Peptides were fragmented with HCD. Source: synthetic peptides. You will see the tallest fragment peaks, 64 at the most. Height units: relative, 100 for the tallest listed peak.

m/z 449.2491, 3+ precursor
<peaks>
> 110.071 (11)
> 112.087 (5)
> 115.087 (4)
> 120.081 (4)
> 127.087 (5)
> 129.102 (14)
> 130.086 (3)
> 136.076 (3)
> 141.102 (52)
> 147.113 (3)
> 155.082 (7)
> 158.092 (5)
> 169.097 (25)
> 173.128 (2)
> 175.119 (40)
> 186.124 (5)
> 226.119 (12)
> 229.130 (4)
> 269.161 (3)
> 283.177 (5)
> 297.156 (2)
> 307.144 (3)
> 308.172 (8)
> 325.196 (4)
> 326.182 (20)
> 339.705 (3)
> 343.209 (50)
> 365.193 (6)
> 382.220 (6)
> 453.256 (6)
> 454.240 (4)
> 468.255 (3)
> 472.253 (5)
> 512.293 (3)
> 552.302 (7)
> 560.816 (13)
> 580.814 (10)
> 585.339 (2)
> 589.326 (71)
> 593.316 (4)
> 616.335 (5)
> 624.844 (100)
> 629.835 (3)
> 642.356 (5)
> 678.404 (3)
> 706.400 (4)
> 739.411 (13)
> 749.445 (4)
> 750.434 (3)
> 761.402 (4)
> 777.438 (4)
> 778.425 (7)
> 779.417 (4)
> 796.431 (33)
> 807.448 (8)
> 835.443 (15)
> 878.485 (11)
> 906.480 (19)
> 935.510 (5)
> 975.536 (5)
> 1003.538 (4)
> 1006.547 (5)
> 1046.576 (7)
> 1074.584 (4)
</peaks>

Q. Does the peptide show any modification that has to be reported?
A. No, none to report.

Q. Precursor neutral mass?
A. M = (m/z − 1.00728) × 3 = 1344.725 Da.

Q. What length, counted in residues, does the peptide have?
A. Number of residues: 14.

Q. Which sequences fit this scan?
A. PAGPARGPGLEPAR
Est. probability: 99%
Runners-up: -

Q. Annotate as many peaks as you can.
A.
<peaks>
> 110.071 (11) [unknown]
> 112.087 (5) [immonium R-17]
> 115.087 (4) [unknown]
> 120.081 (4) [unknown]
> 127.087 (5) [GP-28 internal]
> 129.102 (14) [unknown]
> 130.086 (3) [unknown]
> 136.076 (3) [unknown]
> 141.102 (52) [a2]
> 147.113 (3) [unknown]
> 155.082 (7) [GP internal]
> 158.092 (5) [y1-17]
> 169.097 (25) [b2]
> 173.128 (2) [unknown]
> 175.119 (40) [y1]
> 186.124 (5) [unknown]
> 226.119 (12) [b3]
> 229.130 (4) [y2-17]
> 269.161 (3) [unknown]
> 283.177 (5) [unknown]
> 297.156 (2) [AGPA internal]
> 307.144 (3) [unknown]
> 308.172 (8) [unknown]
> 325.196 (4) [y3-18]
> 326.182 (20) [y3-17]
> 339.705 (3) [unknown]
> 343.209 (50) [y3]
> 365.193 (6) [unknown]
> 382.220 (6) [GPAR internal]
> 453.256 (6) [unknown]
> 454.240 (4) [y4-18]
> 468.255 (3) [y9-17(2+)]
> 472.253 (5) [y4]
> 512.293 (3) [y10(2+)]
> 552.302 (7) [y11-17(2+)]
> 560.816 (13) [y11(2+)]
> 580.814 (10) [y12-17(2+)]
> 585.339 (2) [y5]
> 589.326 (71) [y12(2+)]
> 593.316 (4) [unknown]
> 616.335 (5) [y13-17(2+)]
> 624.844 (100) [y13(2+)]
> 629.835 (3) [unknown]
> 642.356 (5) [y6]
> 678.404 (3) [unknown]
> 706.400 (4) [unknown]
> 739.411 (13) [y7]
> 749.445 (4) [unknown]
> 750.434 (3) [unknown]
> 761.402 (4) [b9]
> 777.438 (4) [unknown]
> 778.425 (7) [y8-18]
> 779.417 (4) [unknown]
> 796.431 (33) [y8]
> 807.448 (8) [unknown]
> 835.443 (15) [unknown]
> 878.485 (11) [unknown]
> 906.480 (19) [unknown]
> 935.510 (5) [y9-17]
> 975.536 (5) [a11]
> 1003.538 (4) [b11]
> 1006.547 (5) [y10-17]
> 1046.576 (7) [unknown]
> 1074.584 (4) [unknown]
</peaks>

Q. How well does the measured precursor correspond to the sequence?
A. Using the theoretical m/z of 449.2494, one obtains an error of -0.6 ppm.

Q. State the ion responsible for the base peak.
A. m/z 624.844 is labelled y13(2+), which refers to the last 13 residues (AGPARGPGLEPAR), charge 2+.